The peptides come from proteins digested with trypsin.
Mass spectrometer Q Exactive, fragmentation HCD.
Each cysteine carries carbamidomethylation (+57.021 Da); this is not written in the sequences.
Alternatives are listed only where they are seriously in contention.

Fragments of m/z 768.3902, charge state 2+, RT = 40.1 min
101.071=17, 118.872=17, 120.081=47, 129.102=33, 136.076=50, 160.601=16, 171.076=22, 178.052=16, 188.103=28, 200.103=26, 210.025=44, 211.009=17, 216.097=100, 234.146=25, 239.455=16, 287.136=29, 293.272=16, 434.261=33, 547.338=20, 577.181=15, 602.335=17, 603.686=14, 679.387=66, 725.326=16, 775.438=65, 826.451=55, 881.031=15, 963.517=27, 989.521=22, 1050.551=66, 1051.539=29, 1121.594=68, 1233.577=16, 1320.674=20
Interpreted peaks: [(234.146, "y2"), (434.261, "y4"), (547.338, "y5"), (775.438, "y7"), (963.517, "y9"), (1050.551, "y10"), (1121.594, "y11"), (1320.674, "y13"), (216.097, "b2"), (287.136, "b3"), (129.102, "y1-H2O"), (188.103, "a2"), (200.103, "internal AQ"), (101.071, "imm(Q)")]
Candidate: NTAQASSTPMISISK
Match probability: 0.99
Runners-up: none close
Error: -0.2 ppm
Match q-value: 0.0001